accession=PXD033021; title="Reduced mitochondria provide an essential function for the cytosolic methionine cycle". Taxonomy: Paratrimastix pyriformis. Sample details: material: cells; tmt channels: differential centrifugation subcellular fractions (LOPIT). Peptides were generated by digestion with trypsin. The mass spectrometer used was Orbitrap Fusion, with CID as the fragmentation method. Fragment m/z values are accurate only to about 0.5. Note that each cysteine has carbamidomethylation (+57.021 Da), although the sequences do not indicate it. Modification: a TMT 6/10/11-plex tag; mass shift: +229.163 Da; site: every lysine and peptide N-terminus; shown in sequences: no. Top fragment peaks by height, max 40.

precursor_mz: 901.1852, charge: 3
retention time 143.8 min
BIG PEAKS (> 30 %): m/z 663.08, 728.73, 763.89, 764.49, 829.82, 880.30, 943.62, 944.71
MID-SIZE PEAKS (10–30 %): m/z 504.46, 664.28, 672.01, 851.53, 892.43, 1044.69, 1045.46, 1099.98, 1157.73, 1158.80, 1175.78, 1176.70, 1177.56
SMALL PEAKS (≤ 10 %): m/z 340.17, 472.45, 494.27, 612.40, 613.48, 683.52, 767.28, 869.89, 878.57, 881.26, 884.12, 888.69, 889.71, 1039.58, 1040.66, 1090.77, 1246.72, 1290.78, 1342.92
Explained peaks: 504.46 y2+; 943.62 y6+; 472.45 y6++; 1044.69 y7+; 1175.78 y8+; 1246.72 y9+; 612.40 b4+; 683.52 b5+; 851.53 b7+; 1342.92 b11+; 672.01 b11++; 728.73 b12++; 763.89 b13++; 829.82 b14++; 880.30 b15++; 1099.98 b19++; 1157.73 y8-H2O+; 613.48 b10-H2O++; 663.08 b11-H2O++; 1090.77 b19-H2O++; 944.71 y6+ isotope; 1158.80 y8-H2O+ isotope
Assignment: VLAVAPAQYTVLAMTPDQVQK, probable, 90%
Modifications: only the fixed ones | Monoisotopic mass: 2700.5290 Da | Precursor error: +1.8 ppm | Share of listed intensity explained: 74% | Cleavages seen: 9 of 20 | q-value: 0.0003 | Taxon: Paratrimastix pyriformis | Residues whose order the peaks leave open: V1-V4, P6-A7, Q8-V11, P16-V19, Q20-K21